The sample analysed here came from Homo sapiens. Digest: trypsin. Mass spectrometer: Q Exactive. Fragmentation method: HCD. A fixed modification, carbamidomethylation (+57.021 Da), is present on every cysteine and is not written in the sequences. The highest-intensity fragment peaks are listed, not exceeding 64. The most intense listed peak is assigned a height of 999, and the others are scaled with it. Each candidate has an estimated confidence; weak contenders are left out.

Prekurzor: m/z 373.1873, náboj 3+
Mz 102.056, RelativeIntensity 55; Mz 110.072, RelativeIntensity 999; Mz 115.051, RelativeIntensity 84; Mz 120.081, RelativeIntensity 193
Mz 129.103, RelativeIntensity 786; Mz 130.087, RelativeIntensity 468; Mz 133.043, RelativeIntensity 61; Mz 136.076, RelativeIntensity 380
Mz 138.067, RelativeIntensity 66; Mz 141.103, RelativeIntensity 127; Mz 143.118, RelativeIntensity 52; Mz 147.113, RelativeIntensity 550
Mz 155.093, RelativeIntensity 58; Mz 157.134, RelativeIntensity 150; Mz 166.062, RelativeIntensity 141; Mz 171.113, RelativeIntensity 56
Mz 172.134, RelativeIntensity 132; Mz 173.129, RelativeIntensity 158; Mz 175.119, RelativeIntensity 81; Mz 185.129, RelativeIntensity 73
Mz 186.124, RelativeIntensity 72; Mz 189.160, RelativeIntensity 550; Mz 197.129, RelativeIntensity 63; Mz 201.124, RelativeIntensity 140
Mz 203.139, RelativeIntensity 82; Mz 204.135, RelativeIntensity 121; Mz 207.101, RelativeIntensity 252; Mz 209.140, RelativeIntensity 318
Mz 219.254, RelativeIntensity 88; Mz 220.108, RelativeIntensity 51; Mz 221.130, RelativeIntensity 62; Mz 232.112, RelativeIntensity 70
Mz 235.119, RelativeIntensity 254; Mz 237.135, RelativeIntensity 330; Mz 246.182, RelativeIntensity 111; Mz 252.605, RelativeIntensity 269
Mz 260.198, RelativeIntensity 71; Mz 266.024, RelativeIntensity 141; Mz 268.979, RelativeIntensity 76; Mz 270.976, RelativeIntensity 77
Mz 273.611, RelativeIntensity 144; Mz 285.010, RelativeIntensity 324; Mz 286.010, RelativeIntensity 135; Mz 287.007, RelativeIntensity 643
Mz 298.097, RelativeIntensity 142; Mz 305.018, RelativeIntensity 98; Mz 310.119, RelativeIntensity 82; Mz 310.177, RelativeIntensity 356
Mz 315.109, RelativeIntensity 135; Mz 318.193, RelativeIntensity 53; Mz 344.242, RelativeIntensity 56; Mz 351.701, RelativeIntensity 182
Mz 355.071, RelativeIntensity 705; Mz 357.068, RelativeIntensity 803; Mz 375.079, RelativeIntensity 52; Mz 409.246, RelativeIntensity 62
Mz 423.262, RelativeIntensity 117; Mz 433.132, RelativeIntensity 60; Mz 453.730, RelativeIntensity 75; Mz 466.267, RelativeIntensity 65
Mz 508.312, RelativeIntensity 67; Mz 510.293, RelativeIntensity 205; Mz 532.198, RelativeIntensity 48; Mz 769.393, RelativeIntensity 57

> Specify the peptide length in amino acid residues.
Residue count: 9.

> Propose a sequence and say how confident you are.
NPHCVSLYK (prob. 0.99)

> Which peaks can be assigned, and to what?
immonium H (110.072); y_1-H2O (129.103); y_1 (147.113); y_1-NH3 (130.087); immonium Y (136.076); y_2 (310.177); y_4 (510.293); y_3 (423.262); y_7^2 (453.730); immonium C(cam) (133.043); y_6 (769.393)